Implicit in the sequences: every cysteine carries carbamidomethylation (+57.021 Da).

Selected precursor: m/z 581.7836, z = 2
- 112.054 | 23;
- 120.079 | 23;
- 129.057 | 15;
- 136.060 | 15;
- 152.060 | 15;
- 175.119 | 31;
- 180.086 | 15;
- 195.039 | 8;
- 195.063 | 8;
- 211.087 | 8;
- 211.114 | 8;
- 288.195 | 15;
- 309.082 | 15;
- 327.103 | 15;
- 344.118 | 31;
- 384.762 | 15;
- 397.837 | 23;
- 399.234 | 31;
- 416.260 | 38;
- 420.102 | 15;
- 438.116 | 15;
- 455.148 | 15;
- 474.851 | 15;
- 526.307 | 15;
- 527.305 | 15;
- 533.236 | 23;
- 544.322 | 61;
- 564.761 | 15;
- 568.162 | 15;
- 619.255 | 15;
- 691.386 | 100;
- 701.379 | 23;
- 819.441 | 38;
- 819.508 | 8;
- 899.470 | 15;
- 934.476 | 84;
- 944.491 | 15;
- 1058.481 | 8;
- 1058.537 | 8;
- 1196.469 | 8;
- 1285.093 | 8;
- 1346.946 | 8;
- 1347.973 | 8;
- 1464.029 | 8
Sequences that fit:
* NNDQFQQLR, confident, 99%
Modified residues: none
Molecular formula: C48H75N17O17
Theoretical neutral mass: 1161.5527 Da
Precursor error: -0.0 ppm
Cleavages seen: 6 of 8
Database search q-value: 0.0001
Order not shown by the fragments: Q7-L8
Assigned peaks: y5+ 691.386 | y7+ 934.476 | y4+ 544.322 | y6+ 819.441 | y3+ 416.260 | y1+ 175.119 | b3+ 344.118 | y3-NH3+ 399.234 | immonium F 120.079 | b4-NH3+ 455.148 | y4-H2O+ 526.307 | b5+ 619.255

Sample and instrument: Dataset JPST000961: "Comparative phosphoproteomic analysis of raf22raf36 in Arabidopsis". Source species: Arabidopsis thaliana. Phosphopeptide-enriched protein digests from Arabidopsis plants analysed by LC-MS/MS on a TripleTOF 5600. Digestion was done with trypsin. Mass spectrometer used: TripleTOF 5600.